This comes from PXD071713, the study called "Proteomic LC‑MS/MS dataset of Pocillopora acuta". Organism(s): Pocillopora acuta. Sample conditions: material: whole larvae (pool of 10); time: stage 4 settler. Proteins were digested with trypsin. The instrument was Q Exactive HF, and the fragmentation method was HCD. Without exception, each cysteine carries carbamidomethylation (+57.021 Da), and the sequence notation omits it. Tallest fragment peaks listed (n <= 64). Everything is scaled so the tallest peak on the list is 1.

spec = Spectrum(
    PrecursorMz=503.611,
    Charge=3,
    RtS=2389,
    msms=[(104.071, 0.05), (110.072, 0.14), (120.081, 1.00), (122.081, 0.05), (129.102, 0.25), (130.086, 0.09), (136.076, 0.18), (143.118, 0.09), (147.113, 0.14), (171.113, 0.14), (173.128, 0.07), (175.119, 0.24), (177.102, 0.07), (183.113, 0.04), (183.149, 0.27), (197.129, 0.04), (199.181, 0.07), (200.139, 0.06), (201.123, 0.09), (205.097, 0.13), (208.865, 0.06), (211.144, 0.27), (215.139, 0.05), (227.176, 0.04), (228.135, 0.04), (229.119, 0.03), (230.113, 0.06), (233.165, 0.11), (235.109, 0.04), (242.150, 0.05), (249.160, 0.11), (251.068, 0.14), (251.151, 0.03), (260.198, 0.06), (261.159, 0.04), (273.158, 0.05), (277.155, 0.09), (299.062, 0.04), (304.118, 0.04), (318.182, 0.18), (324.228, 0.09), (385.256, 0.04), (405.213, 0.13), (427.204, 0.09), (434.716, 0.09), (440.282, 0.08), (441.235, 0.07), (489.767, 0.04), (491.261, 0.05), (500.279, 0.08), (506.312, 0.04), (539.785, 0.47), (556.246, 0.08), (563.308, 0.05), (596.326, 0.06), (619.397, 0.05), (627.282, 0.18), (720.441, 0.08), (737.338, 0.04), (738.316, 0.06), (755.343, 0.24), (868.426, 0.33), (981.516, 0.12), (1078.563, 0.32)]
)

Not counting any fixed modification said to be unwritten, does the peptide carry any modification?
Modifications to report: none.

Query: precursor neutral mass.
1507.811 Da; that is (m/z − 1.00728) times 3.

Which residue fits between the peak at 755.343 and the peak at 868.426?
It works out to 113.083, which fits leucine or isoleucine (L/I) (residue mass 113.084).

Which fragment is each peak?
- y(1)+ +R, 175.119
- y(3)+ +HD, 427.204
- y(4)+ +E, 556.246
- y(5)+ +A, 627.282
- y(6)+ +Q, 755.343
- y(7)+ +L, 868.426
- y(7)++, 434.716
- y(8)+ +L, 981.516
- y(8)++, 491.261
- y(9)+ +P, 1078.563
- y(9)++, 539.785
- y(10)++ +L, 596.326
- b(2)+ +IG, 171.113
- b(3)+ +F, 318.182
- y(3)-H2O++, 205.097
- y(6)-H2O+, 737.338
- y(6)-NH3+, 738.316
- a(2)+, 143.118
- internal-LP-CO, 183.149
- internal-LL-CO, 199.181
- internal-LP, 211.144
- internal-LL, 227.176
- internal-FL-CO, 233.165
- internal-LQ, 242.150
- internal-FL, 261.159
- internal-LPL, 324.228
- Imm-H, 110.072
- Imm-F, 120.081

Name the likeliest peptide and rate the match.
IGFLPLLQAEHDR - secure